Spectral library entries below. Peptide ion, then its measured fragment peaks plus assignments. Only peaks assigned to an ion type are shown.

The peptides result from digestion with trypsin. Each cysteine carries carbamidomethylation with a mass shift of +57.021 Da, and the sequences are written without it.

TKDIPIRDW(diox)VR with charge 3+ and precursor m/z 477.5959
956.495 ... 8 = y7-NH3 / 665.369 ... 12 = y10²⁺ / 601.319 ... 100 = y9²⁺ /
592.315 ... 13 = y9-H2O²⁺ / 543.806 ... 81 = y8²⁺ / 534.801 ... 11 = y8-H2O²⁺ /
492.256 ... 7 = y3 / 487.264 ... 38 = y7²⁺ / 482.270 ... 7 = internal PIRD /
475.228 ... 8 = y3-NH3 / 474.244 ... 7 = y3-H2O / 345.177 ... 8 = b3 /
274.187 ... 7 = y2 / 230.150 ... 10 = b2 / 212.139 ... 8 = b2-H2O /
175.119 ... 27 = y1 / 158.092 ... 6 = y1-NH3
Chance of being right: 0.90

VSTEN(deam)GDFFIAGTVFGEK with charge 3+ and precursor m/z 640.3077
998.406 ... 6 = b9 / 921.502 ... 8 = y9 / 851.340 ... 8 = b8 /
808.418 ... 66 = y8 / 790.412 ... 5 = y8-H2O / 737.380 ... 56 = y7 /
704.270 ... 8 = b7 / 680.357 ... 8 = y6 / 480.243 ... 27 = y4 /
333.176 ... 9 = y3 / 201.123 ... 16 = internal TV / 147.113 ... 9 = y1 /
129.102 ... 9 = y1-H2O / 120.081 ... 100 = imm F / 102.055 ... 4 = imm E
Chance of being right: 0.85